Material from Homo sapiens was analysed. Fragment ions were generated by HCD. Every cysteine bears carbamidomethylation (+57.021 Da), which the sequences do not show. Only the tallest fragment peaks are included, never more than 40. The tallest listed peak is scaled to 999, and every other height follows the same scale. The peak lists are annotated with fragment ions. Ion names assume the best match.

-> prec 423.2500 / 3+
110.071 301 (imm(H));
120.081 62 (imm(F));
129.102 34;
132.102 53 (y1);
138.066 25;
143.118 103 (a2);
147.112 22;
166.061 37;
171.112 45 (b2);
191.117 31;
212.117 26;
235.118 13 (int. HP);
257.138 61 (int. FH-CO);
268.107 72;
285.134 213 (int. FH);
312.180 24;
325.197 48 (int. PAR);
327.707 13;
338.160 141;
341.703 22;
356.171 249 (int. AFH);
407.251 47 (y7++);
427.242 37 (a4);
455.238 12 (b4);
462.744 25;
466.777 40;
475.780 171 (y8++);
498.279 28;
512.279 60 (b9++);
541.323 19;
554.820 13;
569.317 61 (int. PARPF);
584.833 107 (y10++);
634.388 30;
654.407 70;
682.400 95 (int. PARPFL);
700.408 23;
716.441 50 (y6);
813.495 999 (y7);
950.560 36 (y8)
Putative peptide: VAFHPARPFLL [fairly confident, 90%]
Modified residues: none; Molecular formula: C63H94N16O12; Calculated mass: 1266.7237 Da; Precursor mass error: +3.5 ppm; Explained intensity: 80%; Protein match: Ribosome biogenesis protein BOP1 (BOP1, Q14137); Location: 585-595; Stretches of unproven order: A6-F9